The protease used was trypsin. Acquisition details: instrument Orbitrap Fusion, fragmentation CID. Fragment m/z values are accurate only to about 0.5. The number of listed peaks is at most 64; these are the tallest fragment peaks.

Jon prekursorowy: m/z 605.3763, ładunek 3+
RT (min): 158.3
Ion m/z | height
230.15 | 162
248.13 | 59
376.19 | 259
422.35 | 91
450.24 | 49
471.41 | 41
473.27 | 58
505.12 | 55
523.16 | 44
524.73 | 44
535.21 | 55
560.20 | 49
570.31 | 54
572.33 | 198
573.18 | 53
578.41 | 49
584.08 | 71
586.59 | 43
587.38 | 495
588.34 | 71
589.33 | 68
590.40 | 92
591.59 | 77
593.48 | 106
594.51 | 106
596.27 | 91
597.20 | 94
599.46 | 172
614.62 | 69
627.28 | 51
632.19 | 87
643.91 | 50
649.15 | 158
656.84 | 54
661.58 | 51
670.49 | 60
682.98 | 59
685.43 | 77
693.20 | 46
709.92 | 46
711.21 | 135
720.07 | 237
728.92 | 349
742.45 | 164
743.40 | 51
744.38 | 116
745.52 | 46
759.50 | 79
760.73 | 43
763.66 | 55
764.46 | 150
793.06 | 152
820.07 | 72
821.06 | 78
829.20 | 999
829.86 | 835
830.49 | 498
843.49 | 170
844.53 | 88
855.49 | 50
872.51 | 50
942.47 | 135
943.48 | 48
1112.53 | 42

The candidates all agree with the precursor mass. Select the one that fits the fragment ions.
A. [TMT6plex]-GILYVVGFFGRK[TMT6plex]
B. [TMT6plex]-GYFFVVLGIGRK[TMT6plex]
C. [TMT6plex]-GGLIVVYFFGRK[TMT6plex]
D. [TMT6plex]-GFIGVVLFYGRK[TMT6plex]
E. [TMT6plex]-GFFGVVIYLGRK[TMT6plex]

Candidate B. b and y ion matches: 5 for A, 13 for B, 6 for C, 5 for D and 5 for E.

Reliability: almost certain
Peaks accounted for: y1 at 376.19 | y5 at 759.50 | y6 at 872.51 | y10^2 at 682.98 | y11^2 at 764.46 | b2 at 450.24 | b3 at 597.20 | b4 at 744.38 | b5 at 843.49 | b6 at 942.47 | b8 at 1112.53 | b11^2 at 720.07 | y3-17 at 572.33 | y4-17 at 685.43 | y5-17 at 742.45 | y6-17 at 855.49 | b5^2 or a2 at 422.35 | p-18^3 at 599.46 | y3-17 isotope at 573.18 | y5-17 isotope at 743.40 | b4 isotope at 745.52 | b5 isotope at 844.53 | b6 isotope at 943.48